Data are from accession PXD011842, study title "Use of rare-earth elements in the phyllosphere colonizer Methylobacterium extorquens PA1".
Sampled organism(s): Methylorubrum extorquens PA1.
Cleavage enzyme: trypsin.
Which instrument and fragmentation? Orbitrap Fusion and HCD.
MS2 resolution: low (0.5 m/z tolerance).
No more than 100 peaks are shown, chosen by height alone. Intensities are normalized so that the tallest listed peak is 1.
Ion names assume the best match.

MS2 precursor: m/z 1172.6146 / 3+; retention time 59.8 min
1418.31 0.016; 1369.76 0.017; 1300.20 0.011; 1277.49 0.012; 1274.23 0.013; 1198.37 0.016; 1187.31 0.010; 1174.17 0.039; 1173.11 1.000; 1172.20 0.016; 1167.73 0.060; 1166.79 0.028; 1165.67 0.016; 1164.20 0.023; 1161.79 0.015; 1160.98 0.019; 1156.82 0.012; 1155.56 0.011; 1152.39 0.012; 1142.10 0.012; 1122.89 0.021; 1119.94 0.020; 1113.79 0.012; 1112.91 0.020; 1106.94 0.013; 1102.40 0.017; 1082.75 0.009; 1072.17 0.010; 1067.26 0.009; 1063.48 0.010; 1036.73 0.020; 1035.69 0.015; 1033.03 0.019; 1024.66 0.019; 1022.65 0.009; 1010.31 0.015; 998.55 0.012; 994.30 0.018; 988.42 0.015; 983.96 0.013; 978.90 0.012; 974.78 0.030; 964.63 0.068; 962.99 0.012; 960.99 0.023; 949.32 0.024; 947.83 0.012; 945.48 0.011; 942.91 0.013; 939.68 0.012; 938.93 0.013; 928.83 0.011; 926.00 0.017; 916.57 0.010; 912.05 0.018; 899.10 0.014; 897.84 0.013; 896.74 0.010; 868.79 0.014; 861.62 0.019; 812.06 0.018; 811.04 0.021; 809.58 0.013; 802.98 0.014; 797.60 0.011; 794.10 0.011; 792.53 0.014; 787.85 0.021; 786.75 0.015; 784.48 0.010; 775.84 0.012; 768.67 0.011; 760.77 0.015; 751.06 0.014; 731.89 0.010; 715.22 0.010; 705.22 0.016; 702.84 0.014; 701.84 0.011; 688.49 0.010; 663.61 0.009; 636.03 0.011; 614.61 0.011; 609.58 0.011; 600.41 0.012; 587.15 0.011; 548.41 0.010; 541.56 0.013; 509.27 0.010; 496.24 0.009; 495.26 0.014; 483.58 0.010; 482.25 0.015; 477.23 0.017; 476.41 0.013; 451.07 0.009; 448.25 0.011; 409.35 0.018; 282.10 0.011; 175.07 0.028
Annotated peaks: y10 at 964.63, b22-H2O²⁺ at 974.78, precursor-H2O³⁺ at 1166.79, y1 at 175.07, y12 at 1122.89, b11 at 1112.91, y15²⁺ at 705.22, y11 at 1035.69, y4 at 482.25, b22²⁺ at 983.96, b11+i at 1113.79, b6 at 600.41, b8-NH3 at 797.60, y20²⁺ at 896.74
Possible peptides:
1. GSADRLTLIQGGPAGATTGVAAAATGQSAPAGGTVHAVR | probable, 90%
Modified residues: none; Formula: C147H247N49O51; Theoretical neutral mass: 3514.8241 Da; Mass error: -0.6 ppm; Matched intensity: 12%; Bond coverage: 10 of 38; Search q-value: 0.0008; Taxon: Methylorubrum extorquens; Residues whose order the peaks leave open: G1-L6, T7-G11, G12-G19, V20-A22, T25-Q27, P30-V35, H36-V38